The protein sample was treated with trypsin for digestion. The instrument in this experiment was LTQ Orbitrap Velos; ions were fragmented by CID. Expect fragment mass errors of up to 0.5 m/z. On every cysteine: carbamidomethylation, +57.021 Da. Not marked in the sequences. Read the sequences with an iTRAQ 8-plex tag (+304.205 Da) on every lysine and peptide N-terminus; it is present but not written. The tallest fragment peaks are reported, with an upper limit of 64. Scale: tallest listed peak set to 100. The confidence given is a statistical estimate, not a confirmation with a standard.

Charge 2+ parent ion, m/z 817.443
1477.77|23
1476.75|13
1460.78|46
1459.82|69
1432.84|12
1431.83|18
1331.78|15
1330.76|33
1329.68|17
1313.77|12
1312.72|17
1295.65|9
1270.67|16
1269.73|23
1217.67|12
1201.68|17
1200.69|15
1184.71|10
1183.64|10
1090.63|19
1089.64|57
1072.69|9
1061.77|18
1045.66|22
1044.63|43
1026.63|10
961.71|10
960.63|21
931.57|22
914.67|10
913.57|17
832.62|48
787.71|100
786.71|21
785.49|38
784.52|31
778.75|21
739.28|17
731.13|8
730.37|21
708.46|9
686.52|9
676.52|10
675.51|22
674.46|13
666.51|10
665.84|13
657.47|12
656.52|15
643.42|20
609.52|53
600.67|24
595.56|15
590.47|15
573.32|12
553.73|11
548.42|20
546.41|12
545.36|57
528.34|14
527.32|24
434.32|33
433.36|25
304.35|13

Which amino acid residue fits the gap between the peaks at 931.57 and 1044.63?
Peak-to-peak difference 113.06; matches leucine or isoleucine (L/I), residue mass 113.08.

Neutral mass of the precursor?
Evaluating 2 × (m/z − 1.00728) gives 1632.871 Da.

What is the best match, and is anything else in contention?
{"ERLEQEQLER": "99%"}

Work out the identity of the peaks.
y2 at 304.35; y4 at 545.36; y5 at 674.46; y7 at 931.57; y8 at 1044.63; y9 at 1200.69; b1 at 434.32; b2 at 590.47; b4 at 832.62; b5 at 960.63; b6 at 1089.64; b7 at 1217.67; b7(2+) at 609.52; b8 at 1330.76; b9 at 1459.82; y4-H2O at 527.32; y6-NH3 at 785.49; y9-NH3 at 1183.64; b2-NH3 at 573.32; b3-NH3 at 686.52; b6-NH3 at 1072.69; b8-H2O at 1312.72; a3 at 675.51; a9 at 1431.83; y4 isotope at 546.41; b5 isotope at 961.71; y8 isotope at 1045.66; b6 isotope at 1090.63; b8 isotope at 1331.78; b9 isotope at 1460.78

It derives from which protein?
ENAH, actin regulator (Enah, A0A8I6GMP8, Rattus norvegicus), residues 202 to 211.

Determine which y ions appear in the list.
y2, y4, y5, y7, y8 and y9.

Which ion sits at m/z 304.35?
Ion y2 is the peak at m/z 304.35: the last 2 residues (ER), charge 1+.